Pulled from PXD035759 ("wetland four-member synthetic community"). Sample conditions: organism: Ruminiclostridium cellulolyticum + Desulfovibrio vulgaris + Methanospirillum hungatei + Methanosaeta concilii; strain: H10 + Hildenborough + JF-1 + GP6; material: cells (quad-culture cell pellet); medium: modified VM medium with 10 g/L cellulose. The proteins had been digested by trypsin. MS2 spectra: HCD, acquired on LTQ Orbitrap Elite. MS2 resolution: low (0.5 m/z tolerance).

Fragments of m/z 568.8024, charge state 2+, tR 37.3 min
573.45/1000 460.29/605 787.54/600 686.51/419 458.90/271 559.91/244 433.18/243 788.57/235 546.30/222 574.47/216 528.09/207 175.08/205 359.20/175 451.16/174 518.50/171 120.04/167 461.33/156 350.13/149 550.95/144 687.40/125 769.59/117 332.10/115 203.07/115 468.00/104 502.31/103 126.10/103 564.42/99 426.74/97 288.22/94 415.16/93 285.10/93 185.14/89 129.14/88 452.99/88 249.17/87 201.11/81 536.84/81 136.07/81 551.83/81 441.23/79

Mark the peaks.
- y2, 288.22
- y3, 359.20
- y4, 460.29
- y5, 573.45
- y6, 686.51
- y7, 787.54
- y8^2+, 468.00
- b2, 203.07
- b3, 350.13
- b4, 451.16
- b2-18, 185.14
- b3-18, 332.10
- b4-18, 433.18
- b5-18, 546.30
- a2 or y1, 175.08
- p-18^2+, 559.91
- y4 isotope, 461.33
- y5 isotope, 574.47
- y6 isotope, 687.40
- y7 isotope, 788.57

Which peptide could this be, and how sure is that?
DSM[+15.9949]TLLTALR
Estimated confidence: 99%
Not ruled out: none

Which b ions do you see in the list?
b2, b3 and b4.

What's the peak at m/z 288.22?
Identity of m/z 288.22: y2 - the last 2 residues (LR), charge 1+.

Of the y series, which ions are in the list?
y2, y3, y4, y5, y6, y7 and y8.